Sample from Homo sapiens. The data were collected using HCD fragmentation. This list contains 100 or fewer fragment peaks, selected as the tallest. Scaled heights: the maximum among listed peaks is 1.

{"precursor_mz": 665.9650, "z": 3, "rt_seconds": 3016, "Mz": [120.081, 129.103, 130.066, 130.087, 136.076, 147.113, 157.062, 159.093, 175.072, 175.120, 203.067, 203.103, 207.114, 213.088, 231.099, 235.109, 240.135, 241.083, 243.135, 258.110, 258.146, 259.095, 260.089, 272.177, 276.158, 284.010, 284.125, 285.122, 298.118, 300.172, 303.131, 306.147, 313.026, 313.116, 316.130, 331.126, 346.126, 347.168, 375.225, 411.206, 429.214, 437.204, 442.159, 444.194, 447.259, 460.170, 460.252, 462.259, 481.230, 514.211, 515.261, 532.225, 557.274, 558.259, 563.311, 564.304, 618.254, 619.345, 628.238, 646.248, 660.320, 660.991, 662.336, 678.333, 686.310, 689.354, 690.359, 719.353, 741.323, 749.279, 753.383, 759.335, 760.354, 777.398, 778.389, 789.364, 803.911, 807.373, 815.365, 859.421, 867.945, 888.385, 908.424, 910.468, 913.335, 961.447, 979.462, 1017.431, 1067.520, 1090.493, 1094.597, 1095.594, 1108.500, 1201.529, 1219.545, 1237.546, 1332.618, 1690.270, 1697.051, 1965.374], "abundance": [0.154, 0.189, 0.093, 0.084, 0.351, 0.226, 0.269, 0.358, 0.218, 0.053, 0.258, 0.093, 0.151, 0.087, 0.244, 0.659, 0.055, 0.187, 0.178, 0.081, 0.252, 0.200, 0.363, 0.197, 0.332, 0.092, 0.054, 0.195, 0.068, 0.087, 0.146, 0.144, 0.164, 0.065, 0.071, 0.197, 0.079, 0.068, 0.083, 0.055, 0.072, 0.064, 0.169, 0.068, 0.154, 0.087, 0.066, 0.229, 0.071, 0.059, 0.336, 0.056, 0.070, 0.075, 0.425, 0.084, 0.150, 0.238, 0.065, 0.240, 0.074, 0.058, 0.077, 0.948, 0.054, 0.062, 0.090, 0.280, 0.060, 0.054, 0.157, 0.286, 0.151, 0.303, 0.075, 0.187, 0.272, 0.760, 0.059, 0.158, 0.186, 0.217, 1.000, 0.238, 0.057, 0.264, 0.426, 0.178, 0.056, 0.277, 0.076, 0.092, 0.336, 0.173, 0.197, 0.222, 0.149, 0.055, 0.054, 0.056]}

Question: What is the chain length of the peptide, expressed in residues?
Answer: The peptide has 18 residues.

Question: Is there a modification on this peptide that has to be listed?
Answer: Nope.

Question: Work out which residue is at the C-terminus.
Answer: K = lysine.

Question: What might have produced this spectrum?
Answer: SDGAEWLEEATEDTSVEK
Estimated probability: 99%

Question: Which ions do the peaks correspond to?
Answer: 129.103 y(1)-H2O | 130.087 y(1)-NH3 | 147.113 y(1) | 159.093 imm. W | 175.072 a(2) | 203.067 b(2) | 203.103 internal TE-CO | 213.088 internal TE-H2O | 231.099 internal TE | 241.083 internal EE-H2O | 243.135 internal LE | 258.110 internal GAE | 258.146 y(2)-H2O | 259.095 internal EE | 260.089 b(3) | 272.177 internal WL-CO | 276.158 y(2) | 298.118 internal EW-H2O | 300.172 internal WL | 303.131 a(4) | 313.116 b(4)-H2O | 316.130 internal EW | 331.126 b(4) | 346.126 internal TED | 375.225 y(3) | 411.206 internal EWL-H2O | 429.214 internal EWL | 442.159 b(5)-H2O | 460.170 b(5) | 462.259 y(4) | 481.230 y(9)-H2O++ | 558.259 internal EWLE | 563.311 y(5) | 618.254 a(6) | 628.238 b(6)-H2O | 646.248 b(6) | 660.320 y(6)-H2O | 678.333 y(6) | 741.323 b(7)-H2O | 759.335 b(7) | 760.354 y(13)-NH3++ | 789.364 y(7)-H2O | 807.373 y(7) | 888.385 b(8) | 908.424 y(8) | 961.447 y(9)-H2O | 979.462 y(9) | 1017.431 b(9) | 1090.493 y(10)-H2O | 1108.500 y(10) | 1219.545 y(11)-H2O | 1237.546 y(11) | 1332.618 y(12)-H2O

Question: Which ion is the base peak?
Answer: m/z 908.424 corresponds to y(8), i.e. the last 8 residues (TEDTSVEK), charge 1+.

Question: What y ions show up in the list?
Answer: y1, y2, y3, y4, y5, y6, y7, y8, y9, y10 and y11.

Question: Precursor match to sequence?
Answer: From the calculated m/z, 665.9604, an error of +7.0 ppm follows.

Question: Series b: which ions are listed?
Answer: b2, b3, b4, b5, b6, b7, b8 and b9.